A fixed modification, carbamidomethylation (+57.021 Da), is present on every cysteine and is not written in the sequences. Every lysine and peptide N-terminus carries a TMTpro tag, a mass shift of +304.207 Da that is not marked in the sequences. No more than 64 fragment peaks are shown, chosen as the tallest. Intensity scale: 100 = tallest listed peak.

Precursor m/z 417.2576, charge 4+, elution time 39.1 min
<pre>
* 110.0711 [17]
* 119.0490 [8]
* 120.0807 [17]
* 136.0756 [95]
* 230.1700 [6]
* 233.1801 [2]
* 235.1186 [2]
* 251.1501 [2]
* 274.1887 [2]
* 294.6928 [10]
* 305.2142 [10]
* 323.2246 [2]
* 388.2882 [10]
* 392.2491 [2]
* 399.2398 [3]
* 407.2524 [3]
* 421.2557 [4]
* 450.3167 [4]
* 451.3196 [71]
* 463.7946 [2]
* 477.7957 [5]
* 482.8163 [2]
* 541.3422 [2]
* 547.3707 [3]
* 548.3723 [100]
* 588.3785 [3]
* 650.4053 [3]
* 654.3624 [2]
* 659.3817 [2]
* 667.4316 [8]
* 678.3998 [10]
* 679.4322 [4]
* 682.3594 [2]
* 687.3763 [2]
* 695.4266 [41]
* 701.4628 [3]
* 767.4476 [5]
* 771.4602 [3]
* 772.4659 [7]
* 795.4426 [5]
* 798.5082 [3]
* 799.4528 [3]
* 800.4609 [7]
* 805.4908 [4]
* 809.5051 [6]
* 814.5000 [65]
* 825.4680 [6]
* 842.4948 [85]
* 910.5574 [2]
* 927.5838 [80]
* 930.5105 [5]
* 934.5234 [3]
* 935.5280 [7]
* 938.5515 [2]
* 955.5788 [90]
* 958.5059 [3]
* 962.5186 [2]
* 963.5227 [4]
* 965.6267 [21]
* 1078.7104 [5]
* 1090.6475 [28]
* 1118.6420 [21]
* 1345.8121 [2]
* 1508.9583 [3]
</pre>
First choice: RPHFLYPK, 99%
Formula: C68[13C]14H126N16[15N]4O16; Theoretical neutral mass: 1665.0012 Da; Error: +0.1 ppm; Backbone bonds with an ion: 5 of 7; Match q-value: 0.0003
Peak identities:
mz,ion
110.0711,imm(H)
120.0807,imm(F)
136.0756,imm(Y)
235.1186,internal PH
305.2142,tag ion
451.3196,y1
541.3422,b2-NH3
548.3723,y2
667.4316,a3
678.3998,b3-NH3
695.4266,b3
814.5000,a4
825.4680,b4-NH3
842.4948,b4
927.5838,a5
938.5515,b5-NH3
955.5788,b5
1090.6475,a6
1118.6420,b6

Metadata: Source species: Rattus norvegicus. Experimental condition: material: hippocampus; time: young adult (8 weeks old at start); tmt mix: ethanol gavage and water gavage rats; fraction: 21. Proteolytic enzyme: trypsin. The measurements were made on Q Exactive HF.